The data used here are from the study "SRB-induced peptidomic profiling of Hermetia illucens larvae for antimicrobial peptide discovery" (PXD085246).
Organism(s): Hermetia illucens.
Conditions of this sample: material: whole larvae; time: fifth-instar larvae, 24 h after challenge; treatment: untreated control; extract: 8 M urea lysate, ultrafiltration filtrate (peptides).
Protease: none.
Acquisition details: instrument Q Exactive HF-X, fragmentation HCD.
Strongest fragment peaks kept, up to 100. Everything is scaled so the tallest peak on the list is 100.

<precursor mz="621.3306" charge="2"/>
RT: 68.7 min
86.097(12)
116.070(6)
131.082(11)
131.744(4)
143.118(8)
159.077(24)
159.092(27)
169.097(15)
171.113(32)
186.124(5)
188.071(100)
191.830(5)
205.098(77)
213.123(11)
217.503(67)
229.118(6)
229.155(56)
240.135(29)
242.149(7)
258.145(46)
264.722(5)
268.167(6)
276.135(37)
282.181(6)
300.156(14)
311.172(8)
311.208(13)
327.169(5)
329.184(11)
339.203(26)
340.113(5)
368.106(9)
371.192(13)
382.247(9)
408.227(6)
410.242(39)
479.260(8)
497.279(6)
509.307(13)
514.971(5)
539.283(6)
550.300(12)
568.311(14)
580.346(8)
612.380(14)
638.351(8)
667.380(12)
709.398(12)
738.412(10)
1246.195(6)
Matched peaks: {"205.098": "y1", "276.135": "y2", "159.077": "b2", "258.145": "b3", "329.184": "b4", "568.311": "b7", "667.380": "b8", "738.412": "b9", "240.135": "b3-H2O", "311.172": "b4-H2O", "408.227": "b5-H2O", "479.260": "b6-H2O", "550.300": "b7-H2O", "131.082": "a2", "242.149": "AVA internal", "268.167": "VAP internal", "300.156": "AVE internal", "339.203": "AVAP internal", "371.192": "AVEA internal", "410.242": "PAAVA internal", "509.307": "PAAVAV internal", "159.092": "imm(W)"}
Putative peptide: SAVAPAAVAVEAW
Posterior probability: 99%
Runners-up: none
Mods: none | Chemical formula: C57H88N14O17 | Precursor mass error: +1.2 ppm | Backbone bonds with an ion: 8 of 12 | Source protein: Cuticle protein 16.5 (HERILL_LOCUS4692, A0A7R8UJA8) | Protein's organism: Hermetia illucens | Neutral mass: 1240.647 Da | Order not fixed by the main ion series: S1-A2, P5-A7, V10-E11